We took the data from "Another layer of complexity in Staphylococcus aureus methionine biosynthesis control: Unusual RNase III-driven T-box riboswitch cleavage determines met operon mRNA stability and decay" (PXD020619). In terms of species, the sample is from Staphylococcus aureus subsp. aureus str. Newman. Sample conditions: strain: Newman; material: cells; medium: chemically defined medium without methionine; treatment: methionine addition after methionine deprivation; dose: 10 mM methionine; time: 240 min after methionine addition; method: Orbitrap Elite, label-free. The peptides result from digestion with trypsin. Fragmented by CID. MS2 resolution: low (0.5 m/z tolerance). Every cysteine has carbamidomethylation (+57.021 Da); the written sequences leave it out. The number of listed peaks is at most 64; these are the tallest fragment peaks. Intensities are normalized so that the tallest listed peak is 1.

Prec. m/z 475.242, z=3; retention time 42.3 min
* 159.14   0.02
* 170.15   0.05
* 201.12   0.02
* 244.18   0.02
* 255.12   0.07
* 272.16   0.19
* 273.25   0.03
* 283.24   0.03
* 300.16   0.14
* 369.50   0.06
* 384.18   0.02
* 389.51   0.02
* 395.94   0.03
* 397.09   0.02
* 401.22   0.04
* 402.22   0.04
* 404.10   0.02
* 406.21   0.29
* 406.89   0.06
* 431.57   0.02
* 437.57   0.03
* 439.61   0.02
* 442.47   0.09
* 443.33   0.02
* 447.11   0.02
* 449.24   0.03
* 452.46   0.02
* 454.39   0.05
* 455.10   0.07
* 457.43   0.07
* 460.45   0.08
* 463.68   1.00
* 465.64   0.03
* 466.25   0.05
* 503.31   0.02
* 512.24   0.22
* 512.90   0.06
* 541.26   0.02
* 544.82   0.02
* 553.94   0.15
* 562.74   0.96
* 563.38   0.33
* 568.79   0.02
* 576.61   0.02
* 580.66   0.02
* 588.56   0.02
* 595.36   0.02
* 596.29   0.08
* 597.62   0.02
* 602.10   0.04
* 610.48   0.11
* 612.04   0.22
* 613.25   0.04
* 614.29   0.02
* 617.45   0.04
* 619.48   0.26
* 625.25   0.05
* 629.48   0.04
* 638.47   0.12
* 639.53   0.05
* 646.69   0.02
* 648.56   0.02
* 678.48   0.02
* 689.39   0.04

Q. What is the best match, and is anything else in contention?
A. WLTPDGHYIHGK, probability 99%

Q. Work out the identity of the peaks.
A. 454.39 y4, 617.45 y5, 406.21 y7^2+, 463.68 y8^2+, 512.24 y9^2+, 562.74 y10^2+, 619.48 y11^2+, 300.16 b2, 401.22 b3, 553.94 y10-H2O^2+, 272.16 a2, 610.48 y11-H2O^2+ or b10^2+

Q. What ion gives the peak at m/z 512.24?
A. The ion y9^2+ accounts for m/z 512.24: the last 9 residues (PDGHYIHGK), charge 2+.

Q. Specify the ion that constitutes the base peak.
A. The peak at m/z 463.68 is assigned to y8^2+, which represents the last 8 residues (DGHYIHGK), charge 2+.

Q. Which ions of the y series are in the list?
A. y4, y5, y7, y8, y9, y10 and y11.

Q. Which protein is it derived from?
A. Probable CtpA-like serine protease (SAV1420, Q99U67), residues 376 to 387.